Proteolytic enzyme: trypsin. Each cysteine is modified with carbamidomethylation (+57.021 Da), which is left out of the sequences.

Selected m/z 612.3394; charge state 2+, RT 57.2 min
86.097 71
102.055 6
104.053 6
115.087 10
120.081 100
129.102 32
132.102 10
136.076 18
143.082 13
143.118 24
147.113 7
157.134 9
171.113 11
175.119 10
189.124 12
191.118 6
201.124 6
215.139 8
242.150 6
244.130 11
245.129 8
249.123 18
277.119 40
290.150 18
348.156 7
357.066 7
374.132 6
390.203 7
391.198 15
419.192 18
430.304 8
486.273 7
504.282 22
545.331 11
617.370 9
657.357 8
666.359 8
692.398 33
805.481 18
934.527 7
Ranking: {"AAFEIFDKLGL": "99%"}
Molecular formula: C59H90N12O16
Monoisotopic mass: 1222.6598 Da
Explained intensity: 71%
Bond coverage: 8 of 10
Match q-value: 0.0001
Stretches of unproven order: K8-L9
Fragment annotation: L/I immonium (86.097), E immonium (102.055), a2 (115.087), F immonium (120.081), y1 (132.102), b2 (143.082), y2-H2O (171.113), y2 (189.124), int. DK (244.130), int. FE-CO (249.123), int. FE (277.119), b3 (290.150), int. AFE (348.156), int. FEI (390.203), a4 (391.198), b4 (419.192), y4 (430.304), int. IFDK (504.282), y5 (545.331), y6 (692.398), y7 (805.481), y8 (934.527)